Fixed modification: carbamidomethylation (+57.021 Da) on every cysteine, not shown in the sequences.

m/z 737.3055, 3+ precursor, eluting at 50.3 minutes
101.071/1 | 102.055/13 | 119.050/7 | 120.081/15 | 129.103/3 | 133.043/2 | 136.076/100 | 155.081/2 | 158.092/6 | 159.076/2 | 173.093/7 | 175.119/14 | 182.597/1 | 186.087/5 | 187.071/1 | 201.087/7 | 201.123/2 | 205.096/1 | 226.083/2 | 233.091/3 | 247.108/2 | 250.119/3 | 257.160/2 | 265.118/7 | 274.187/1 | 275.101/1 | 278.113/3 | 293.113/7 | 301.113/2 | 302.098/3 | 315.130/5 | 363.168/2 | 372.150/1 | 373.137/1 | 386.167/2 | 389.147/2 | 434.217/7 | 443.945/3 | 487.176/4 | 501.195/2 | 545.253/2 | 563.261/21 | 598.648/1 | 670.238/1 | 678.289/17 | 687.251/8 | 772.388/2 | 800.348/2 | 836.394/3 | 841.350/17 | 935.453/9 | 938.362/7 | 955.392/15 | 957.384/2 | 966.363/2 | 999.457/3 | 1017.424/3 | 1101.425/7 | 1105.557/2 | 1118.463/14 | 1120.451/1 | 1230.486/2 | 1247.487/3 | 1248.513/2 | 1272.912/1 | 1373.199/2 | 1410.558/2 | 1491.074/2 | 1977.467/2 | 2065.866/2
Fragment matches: 175.12 = y1; 274.19 = y2; 434.22 = y3; 563.26 = y4; 678.29 = y5; 841.35 = y6; 955.39 = y7; 1118.46 = y8; 1410.56 = y10; 201.09 = b2; 315.13 = b3; 386.17 = b4; 501.20 = b5; 687.25 = b7; 800.35 = b8; 158.09 = y1-NH3; 257.16 = y2-NH3; 545.25 = y4-H2O; 938.36 = y7-NH3; 1101.43 = y8-NH3; 670.24 = b7-NH3; 173.09 = a2; 159.08 = int. AD-CO; 186.09 = int. NA; 187.07 = int. AD; 250.12 = int. YN-CO; 265.12 = int. YE-CO; 275.10 = int. YE-H2O; 278.11 = int. YN; 293.11 = int. YE; 301.11 = int. NAD; 302.10 = int. DAD; 372.15 = int. NADA; 373.14 = int. ADAD; 389.15 = int. ECV; 102.06 = imm(E); 133.04 = imm(C(cam)); 136.08 = imm(Y)
Top hit: AENADADIYEYNYDECVR
How sure: 0.99
Other possibilities: none in contention
Modified residues: only the fixed ones
Mass error: +1.8 ppm
Bonds covered: 14 of 17
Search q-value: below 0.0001
Residues whose order the peaks leave open: A1-E2, A6-D7, Y9-E10

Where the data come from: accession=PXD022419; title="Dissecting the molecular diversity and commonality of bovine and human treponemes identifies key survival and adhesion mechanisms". Recorded for this sample: material: cell pellet. Cleaved with trypsin. Data acquired on Q Exactive.